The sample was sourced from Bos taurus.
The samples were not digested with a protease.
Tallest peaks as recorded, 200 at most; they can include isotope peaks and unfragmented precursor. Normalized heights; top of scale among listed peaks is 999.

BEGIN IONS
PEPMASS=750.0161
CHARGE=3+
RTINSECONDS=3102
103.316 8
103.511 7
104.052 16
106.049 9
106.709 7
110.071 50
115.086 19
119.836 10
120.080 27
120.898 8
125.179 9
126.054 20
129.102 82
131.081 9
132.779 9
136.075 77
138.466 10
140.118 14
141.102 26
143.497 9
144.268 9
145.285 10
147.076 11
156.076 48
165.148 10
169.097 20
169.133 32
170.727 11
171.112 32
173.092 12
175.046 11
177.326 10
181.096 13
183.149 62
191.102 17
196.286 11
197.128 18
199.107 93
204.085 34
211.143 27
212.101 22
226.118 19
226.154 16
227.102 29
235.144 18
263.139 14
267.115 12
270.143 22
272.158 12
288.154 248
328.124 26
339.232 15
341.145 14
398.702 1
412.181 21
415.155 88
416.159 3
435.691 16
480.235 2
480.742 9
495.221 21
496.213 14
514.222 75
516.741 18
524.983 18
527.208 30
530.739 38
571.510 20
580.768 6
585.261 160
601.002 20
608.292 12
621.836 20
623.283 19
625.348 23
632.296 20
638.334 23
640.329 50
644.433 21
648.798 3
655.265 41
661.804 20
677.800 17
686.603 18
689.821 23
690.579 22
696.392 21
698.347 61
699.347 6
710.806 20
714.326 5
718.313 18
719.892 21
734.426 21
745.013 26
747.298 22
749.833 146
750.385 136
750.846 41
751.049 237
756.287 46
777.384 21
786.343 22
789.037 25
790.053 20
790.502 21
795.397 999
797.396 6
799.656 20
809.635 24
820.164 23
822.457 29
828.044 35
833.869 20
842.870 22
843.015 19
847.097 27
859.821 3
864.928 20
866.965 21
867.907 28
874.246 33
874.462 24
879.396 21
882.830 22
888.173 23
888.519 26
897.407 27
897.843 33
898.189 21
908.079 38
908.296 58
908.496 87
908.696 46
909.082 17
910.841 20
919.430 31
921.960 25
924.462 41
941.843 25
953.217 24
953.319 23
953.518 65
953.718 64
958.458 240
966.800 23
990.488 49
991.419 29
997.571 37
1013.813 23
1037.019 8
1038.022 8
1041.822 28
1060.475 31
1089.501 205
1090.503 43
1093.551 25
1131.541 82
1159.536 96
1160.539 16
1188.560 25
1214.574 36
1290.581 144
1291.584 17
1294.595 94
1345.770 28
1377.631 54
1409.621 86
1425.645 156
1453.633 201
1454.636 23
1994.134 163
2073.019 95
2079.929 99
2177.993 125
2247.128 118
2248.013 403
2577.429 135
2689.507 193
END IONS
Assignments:
  104.052 immonium M
  110.071 immonium H
  136.075 immonium Y
  141.102 a2
  156.076 y1
  169.097 b2
  171.112 internal AV
  183.149 internal PI-CO
  211.143 internal PI
  212.101 internal PN
  235.144 internal YV-CO
  263.139 internal YV
  328.124 y3
  341.145 internal PNE
  412.181 b4
  415.155 y4
  416.159 y4 isotope
  496.213 y5-H2O
  514.222 y5
  527.208 b5
  530.739 b10^2
  585.261 y6
  655.265 b6
  698.347 y7
  699.347 y7 isotope
  718.313 b13-H2O^2
  777.384 y8-H2O
  795.397 y8
  797.396 y15^2
  867.907 b16^2
  879.396 b9-H2O
  897.407 b9
  958.458 y9
  1060.475 b10
  1089.501 y10
  1090.503 y10 isotope
  1131.541 a11
  1159.536 b11
  1160.539 b11 isotope
  1188.560 y11
  1290.581 b12
  1291.584 b12 isotope
  1425.645 a13
  1453.633 b13
  1454.636 b13 isotope
  2079.929 y19
  2248.013 precursor
Match: APNEDQGGKYVMYPIAVSGDH
Estimated confidence: high, 99%
Modified residues: none; Formula: C98H146N26O33S; Monoisotopic mass: 2247.0266 Da; Protein match: Disintegrin and metalloproteinase domain-containing protein 17 (ADAM17, A0AAA9SM15)